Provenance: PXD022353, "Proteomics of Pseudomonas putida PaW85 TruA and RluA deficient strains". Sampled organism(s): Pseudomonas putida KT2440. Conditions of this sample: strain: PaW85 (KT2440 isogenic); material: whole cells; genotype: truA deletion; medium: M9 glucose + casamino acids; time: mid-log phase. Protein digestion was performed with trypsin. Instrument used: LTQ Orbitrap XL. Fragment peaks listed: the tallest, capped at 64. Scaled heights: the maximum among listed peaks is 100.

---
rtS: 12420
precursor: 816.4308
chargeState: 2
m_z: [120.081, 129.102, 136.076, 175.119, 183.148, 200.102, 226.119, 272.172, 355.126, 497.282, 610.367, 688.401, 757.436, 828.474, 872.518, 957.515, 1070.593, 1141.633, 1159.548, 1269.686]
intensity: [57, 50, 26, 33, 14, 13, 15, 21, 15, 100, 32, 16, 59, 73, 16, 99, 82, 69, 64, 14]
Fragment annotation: 175.119 is y1 +R, 272.172 is y2 +P, 497.282 is y4 +PQ, 610.367 is y5 +L, 757.436 is y6 +F, 828.474 is y7 +A, 957.515 is y8 +E, 1070.593 is y9 +L, 1141.633 is y10 +A, 1269.686 is y11 +Q, 200.102 is internal-AQ, 226.119 is internal-PQ, 120.081 is imm F
Candidate peptides:
1. FGSAQALEAFLPQPR [0.99]
Modified residues: none; Formula: C75H114N20O21; Calculated monoisotopic mass: 1630.8467 Da; Precursor mass error: +0.2 ppm; Matched intensity: 77%; Bond coverage: 10 of 14; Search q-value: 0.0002; Protein's organism: Pseudomonas putida; Measured neutral mass: 1630.847 Da